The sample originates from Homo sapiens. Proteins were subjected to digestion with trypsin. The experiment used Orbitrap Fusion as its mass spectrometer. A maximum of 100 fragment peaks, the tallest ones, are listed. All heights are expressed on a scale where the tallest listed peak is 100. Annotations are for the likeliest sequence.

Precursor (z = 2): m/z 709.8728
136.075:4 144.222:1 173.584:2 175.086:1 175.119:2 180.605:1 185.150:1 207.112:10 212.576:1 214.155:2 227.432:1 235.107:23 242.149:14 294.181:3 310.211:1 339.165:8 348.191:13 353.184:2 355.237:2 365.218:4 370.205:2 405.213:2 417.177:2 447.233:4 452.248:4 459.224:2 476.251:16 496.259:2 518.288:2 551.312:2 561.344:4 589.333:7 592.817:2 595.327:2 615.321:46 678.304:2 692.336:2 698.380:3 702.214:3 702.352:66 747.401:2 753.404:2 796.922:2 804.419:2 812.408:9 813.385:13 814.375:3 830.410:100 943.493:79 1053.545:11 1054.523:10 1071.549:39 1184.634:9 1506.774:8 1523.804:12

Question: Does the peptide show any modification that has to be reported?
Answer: Nope.

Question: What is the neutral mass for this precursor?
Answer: That works out to 1417.731 Da: (m/z − 1.00728) × 2.

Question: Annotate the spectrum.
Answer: 175.119 is y1 +R | 447.233 is y4 +GQS | 615.321 is y6 +PA | 702.352 is y7 +S | 830.410 is y8 +Q | 943.493 is y9 +I | 1071.549 is y10 +Q | 1184.634 is y11 +L | 592.817 is y11 2+ | 235.107 is b2 +AY | 348.191 is b3 +L | 476.251 is b4 +Q | 589.333 is b5 +I | 804.419 is b7 +QS | 812.408 is y8-H2O | 813.385 is y8-NH3 | 1053.545 is y10-H2O | 1054.523 is y10-NH3 | 459.224 is b4-NH3 | 207.112 is a2 | 214.155 is int(LQ-CO) | 242.149 is int(LQ) | 370.205 is int(QIQ) | 405.213 is int(YLQ) | 136.075 is imm(Y)

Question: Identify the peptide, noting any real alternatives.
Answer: AYLQIQSPAGQSR
How sure: confident

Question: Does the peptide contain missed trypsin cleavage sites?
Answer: No missed sites.

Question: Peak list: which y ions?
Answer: y1, y4, y6, y7, y8, y9, y10 and y11.

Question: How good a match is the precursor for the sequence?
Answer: That is an error of -0.2 ppm, since the calculated m/z is 709.8730.

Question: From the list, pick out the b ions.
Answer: b2, b3, b4, b5 and b7.